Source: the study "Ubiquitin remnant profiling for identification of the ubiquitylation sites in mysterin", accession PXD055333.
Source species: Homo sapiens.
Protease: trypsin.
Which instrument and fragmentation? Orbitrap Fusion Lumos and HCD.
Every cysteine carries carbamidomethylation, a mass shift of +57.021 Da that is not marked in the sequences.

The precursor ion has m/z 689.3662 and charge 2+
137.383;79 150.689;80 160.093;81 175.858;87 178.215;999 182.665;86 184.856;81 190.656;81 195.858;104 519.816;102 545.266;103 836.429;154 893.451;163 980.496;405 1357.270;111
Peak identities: 836.429 y6; 893.451 y7 +G; 980.496 y8 +S
Candidate: GGLGLSGAK(+114.04)ANYR
Confidence: very likely, 90%
Could also be: none found
Modifications: a diglycine remnant of ubiquitin on K9
Formula: C58H96N20O19
Monoisotopic mass: 1376.7161 Da
Matched intensity: 27%
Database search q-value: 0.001
Source protein: Cytochrome b-c1 complex subunit 2, mitochondrial (UQCRC2, P22695)
Location: 242-254
Taxon: Homo sapiens
Residues whose order the peaks leave open: G1-L5, A8-R13